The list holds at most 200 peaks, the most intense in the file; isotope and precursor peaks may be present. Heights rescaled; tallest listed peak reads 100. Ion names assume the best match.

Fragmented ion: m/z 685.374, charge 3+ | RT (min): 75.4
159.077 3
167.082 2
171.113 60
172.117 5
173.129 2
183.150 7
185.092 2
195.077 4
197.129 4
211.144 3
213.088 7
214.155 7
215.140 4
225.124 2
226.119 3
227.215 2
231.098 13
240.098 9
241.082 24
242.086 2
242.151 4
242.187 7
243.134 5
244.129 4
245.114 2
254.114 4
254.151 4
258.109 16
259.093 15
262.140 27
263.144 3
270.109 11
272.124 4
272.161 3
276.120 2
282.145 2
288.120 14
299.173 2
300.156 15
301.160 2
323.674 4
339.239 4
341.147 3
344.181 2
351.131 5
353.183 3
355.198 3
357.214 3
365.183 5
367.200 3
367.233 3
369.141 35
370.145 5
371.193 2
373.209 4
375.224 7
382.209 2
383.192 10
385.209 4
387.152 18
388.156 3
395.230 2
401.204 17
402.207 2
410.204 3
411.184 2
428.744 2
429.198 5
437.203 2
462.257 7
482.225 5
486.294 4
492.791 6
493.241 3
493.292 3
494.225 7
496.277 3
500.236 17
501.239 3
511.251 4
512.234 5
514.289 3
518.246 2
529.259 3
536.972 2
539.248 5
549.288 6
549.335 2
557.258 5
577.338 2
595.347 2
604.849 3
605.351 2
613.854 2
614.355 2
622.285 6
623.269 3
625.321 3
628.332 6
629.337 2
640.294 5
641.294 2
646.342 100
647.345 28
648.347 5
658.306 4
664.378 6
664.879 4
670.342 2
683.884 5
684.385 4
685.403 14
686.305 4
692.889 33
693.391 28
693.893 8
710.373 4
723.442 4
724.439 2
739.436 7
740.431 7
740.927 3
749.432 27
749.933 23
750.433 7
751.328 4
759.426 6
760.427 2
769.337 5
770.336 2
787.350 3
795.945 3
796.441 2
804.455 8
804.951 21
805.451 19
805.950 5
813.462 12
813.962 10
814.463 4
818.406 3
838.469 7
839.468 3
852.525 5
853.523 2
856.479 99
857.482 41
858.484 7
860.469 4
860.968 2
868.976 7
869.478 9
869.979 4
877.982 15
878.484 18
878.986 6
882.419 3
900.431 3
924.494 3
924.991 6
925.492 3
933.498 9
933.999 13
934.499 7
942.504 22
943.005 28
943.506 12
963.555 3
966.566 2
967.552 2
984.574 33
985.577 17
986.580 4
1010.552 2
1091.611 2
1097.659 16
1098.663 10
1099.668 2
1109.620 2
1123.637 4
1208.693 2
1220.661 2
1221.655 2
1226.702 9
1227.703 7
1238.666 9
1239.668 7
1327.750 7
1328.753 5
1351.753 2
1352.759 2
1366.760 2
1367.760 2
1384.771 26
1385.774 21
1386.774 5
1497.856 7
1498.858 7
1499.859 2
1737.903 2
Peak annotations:
262.140  y2 +DK
375.224  y3 +I
462.257  y4 +S
549.288  y5 +S
646.342  y6 +P
323.674  y6++
759.426  y7 +I
856.479  y8 +P
428.744  y8++
984.574  y9 +K
492.791  y9++
1097.659  y10 +I
549.335  y10++
1226.702  y11 +E
613.854  y11++
1327.750  y12 +T
664.378  y12++
1384.771  y13 +G
692.889  y13++
1497.856  y14 +L
749.432  y14++
813.462  y15++ +Q
877.982  y16++ +E
942.504  y17++ +E
171.113  b2 +GI
300.156  b3 +E
429.198  b4 +E
557.258  b5 +Q
670.342  b6 +L
244.129  y2-H2O
245.114  y2-NH3
357.214  y3-H2O
628.332  y6-H2O
838.469  y8-H2O
966.566  y9-H2O
967.552  y9-NH3
1208.693  y11-H2O
604.849  y11-H2O++
1366.760  y13-H2O
804.455  y15-H2O++
804.951  y15-NH3++
868.976  y16-H2O++
933.498  y17-H2O++
282.145  b3-H2O
411.184  b4-H2O
539.248  b5-H2O
272.161  a3
401.204  a4
529.259  a5
159.077  int GT
167.082  int PS-H2O
183.150  int PI-CO
185.092  int PS
211.144  int PI
213.088  int TE-H2O
214.155  int QL-CO
215.140  int IE-CO
225.124  int IE-H2O
231.098  int TE
240.098  int EQ-H2O
241.082  int EE-H2O
242.151  int QL
242.187  int IK
243.134  int IE
254.114  int PSS-H2O
258.109  int EQ
259.093  int EE
270.109  int GTE-H2O
272.124  int PSS
288.120  int GTE
299.173  int QLG
339.239  int IKP
344.181  int TEI
353.183  int EQL-H2O
369.141  int EEQ-H2O
371.193  int EQL
385.209  int IPSS
387.152  int EEQ
395.230  int PIPS
500.236  int IEEQ
595.347  int PIPSSI
172.117  b2 isotope
242.086  int EE-H2O isotope
263.144  y2 isotope
301.160  b3 isotope
370.145  int EEQ-H2O isotope
388.156  int EEQ isotope
402.207  a4 isotope
493.292  y9++ isotope
501.239  int IEEQ isotope
605.351  y11-H2O++ isotope
614.355  y11++ isotope
629.337  y6-H2O isotope
647.345  y6 isotope
648.347  y6 2nd isotope
664.879  y12++ isotope
693.391  y13++ isotope
693.893  y13++ 2nd isotope
749.933  y14++ isotope
750.433  y14++ 2nd isotope
760.427  y7 isotope
805.451  y15-NH3++ isotope
805.950  y15-NH3++ 2nd isotope
813.962  y15++ isotope
814.463  y15++ 2nd isotope
839.468  y8-H2O isotope
857.482  y8 isotope
858.484  y8 2nd isotope
869.478  y16-H2O++ isotope
869.979  y16-H2O++ 2nd isotope
878.484  y16++ isotope
878.986  y16++ 2nd isotope
933.999  y17-H2O++ isotope
934.499  y17-H2O++ 2nd isotope
943.005  y17++ isotope
943.506  y17++ 2nd isotope
985.577  y9 isotope
986.580  y9 2nd isotope
1098.663  y10 isotope
1099.668  y10 2nd isotope
1227.703  y11 isotope
1328.753  y12 isotope
1367.760  y13-H2O isotope
1385.774  y13 isotope
1386.774  y13 2nd isotope
1498.858  y14 isotope
1499.859  y14 2nd isotope
Interpretation: GIEEQLGTEIKPIPSSIDK, almost certain
Mods: none
Calculated mass: 2053.0943 Da
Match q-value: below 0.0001
Organism: Danio rerio
Observed mass: 2053.100 Da

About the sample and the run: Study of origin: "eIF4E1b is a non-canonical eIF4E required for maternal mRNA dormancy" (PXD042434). The analysed material came from Danio rerio. Anti-GFP agarose immunoprecipitation from oocyte or embryo lysates, on-bead tryptic digestion; nanoLC (PepMap C18, 120 min gradient) on Orbitrap Exploris 480 or Orbitrap Eclipse with FAIMS, data-dependent acquisition. enzyme=trypsin. Ions fragmented via HCD.